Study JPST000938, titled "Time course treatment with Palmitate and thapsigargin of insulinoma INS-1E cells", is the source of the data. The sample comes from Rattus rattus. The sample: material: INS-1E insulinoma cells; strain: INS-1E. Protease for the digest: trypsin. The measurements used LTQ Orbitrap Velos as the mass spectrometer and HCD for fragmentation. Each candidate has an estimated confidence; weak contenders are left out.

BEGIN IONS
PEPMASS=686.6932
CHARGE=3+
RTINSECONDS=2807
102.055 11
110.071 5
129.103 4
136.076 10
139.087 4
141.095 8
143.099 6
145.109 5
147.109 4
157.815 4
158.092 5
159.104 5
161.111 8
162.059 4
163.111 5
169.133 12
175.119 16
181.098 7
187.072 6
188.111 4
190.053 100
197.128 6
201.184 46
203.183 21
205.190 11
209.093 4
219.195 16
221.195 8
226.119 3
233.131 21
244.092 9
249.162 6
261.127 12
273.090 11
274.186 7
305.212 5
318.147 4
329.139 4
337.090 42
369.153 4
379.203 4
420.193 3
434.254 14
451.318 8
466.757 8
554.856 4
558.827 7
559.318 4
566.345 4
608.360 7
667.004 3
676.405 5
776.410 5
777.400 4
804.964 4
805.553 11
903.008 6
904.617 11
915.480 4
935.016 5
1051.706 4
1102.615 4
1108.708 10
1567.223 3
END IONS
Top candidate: [Acetyl]-M[Oxidation]M[Oxidation]LGAEGGEGFVVK[iTRAQ8plex]VR
Assignment confidence: high, 99%
Modifications: acetylation on the N-terminus, oxidation on M1, oxidation on M2 and an iTRAQ 8-plex tag on K14 | Mass error: -0.7 ppm | Intensity explained: 44% | Observed mass: 2057.058 Da
Interpreted peaks: [(102.055, "imm(E)"), (158.092, "y1-NH3"), (162.059, "a1"), (175.119, "y1"), (190.053, "b1"), (244.092, "int. EGG"), (273.090, "b2-CH4SO"), (274.186, "y2"), (305.212, "whole tag"), (318.147, "int. M[Oxidation]LG"), (337.090, "b2"), (554.856, "y7++"), (676.405, "y10++"), (804.964, "y13++"), (805.553, "y4"), (903.008, "y15-CH4SO++"), (904.617, "y5"), (935.016, "y15++"), (1051.706, "y6"), (1108.708, "y7")]